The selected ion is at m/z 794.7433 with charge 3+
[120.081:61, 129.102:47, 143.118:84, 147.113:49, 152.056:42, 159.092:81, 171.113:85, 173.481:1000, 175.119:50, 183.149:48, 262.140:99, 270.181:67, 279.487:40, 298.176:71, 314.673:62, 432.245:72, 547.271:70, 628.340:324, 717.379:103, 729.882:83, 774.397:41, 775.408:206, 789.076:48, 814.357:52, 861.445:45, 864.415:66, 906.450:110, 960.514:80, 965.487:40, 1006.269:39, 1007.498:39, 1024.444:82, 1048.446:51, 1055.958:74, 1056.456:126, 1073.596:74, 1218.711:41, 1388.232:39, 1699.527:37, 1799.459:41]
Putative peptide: KDLYNNIVLSGGTTMFPGIADR
Assignment confidence: 90%
Mods: none
Calculated mass: 2381.2049 Da
Mass error: +1.3 ppm
Share of listed intensity explained: 29%
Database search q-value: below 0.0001
Measured neutral mass: 2381.208 Da
Order taken from the database: K1-I7, S10-T13, P17-D21
Peak labels:
- 120.08: imm. F
- 175.12: y1+
- 314.67: y6++
- 628.34: y6+
- 729.88: b14-H2O++
- 775.41: y7+
- 861.45: b7+
- 906.45: y8+
- 960.51: b8+
- 1007.50: y9+
- 1073.60: b9+

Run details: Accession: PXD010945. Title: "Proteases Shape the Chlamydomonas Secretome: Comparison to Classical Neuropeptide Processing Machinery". The biological source of the sample is Chlamydomonas reinhardtii. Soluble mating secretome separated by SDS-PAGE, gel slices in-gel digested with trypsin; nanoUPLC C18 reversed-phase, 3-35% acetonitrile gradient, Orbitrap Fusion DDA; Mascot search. Experimental condition: material: soluble secretome of mating gametes; extract: SDS-PAGE gel slice, tryptic digest. The digest was prepared with trypsin. Instrument = Orbitrap Fusion; fragmentation = HCD.